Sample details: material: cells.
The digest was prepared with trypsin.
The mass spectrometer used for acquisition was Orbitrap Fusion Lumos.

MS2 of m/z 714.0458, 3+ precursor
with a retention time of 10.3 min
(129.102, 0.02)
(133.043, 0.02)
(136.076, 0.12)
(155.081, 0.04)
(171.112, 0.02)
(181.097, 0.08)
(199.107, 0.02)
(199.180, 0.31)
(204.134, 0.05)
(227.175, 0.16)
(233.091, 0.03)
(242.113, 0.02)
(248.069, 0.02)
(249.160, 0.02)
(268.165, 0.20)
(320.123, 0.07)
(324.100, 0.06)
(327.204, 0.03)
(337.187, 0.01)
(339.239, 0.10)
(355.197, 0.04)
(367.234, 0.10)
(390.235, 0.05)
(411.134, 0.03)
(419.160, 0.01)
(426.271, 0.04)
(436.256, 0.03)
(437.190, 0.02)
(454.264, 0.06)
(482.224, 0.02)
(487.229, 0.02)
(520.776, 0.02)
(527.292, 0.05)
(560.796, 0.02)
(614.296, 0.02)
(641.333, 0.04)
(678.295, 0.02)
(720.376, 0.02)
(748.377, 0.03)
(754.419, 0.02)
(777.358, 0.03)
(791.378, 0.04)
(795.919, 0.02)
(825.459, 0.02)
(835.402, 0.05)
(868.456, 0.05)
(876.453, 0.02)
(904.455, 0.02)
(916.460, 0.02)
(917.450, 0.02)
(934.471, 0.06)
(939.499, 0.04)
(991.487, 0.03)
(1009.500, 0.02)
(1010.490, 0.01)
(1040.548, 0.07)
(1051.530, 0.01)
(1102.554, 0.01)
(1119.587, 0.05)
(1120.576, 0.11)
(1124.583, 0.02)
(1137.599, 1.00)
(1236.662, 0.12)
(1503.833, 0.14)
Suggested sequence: IIYC[Carbamidomethyl]SPGLVPTANLNHSVGK (confidence 0.99)
Modifications: carbamidomethylation on C4
Calculated monoisotopic mass: 2139.1147 Da
Precursor mass error: +0.4 ppm
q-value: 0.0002
Peak labels: y2 = 204.134, y5 = 527.292, y6 = 641.333, y7 = 754.419, y8 = 868.456, y9 = 939.499, y10 = 1040.548, y10^2 = 520.776, y11 = 1137.599, y12 = 1236.662, y15 = 1503.833, b2 = 227.175, b3 = 390.235, b7 = 791.378, b8 = 904.455, y1-H2O = 129.102, y11-H2O = 1119.587, y11-NH3 = 1120.576, y11-NH3^2 = 560.796, a2 = 199.180, internal PG = 155.081, internal GL = 171.112, internal PT-H2O = 181.097, internal PT = 199.107, internal SPG = 242.113, internal C[Carbamidomethyl]S = 248.069, internal PGL = 268.165, internal YC[Carbamidomethyl] = 324.100, internal SPGL = 355.197, internal PGLV = 367.234, internal YC[Carbamidomethyl]S = 411.134, immonium C(cam) = 133.043, immonium Y = 136.076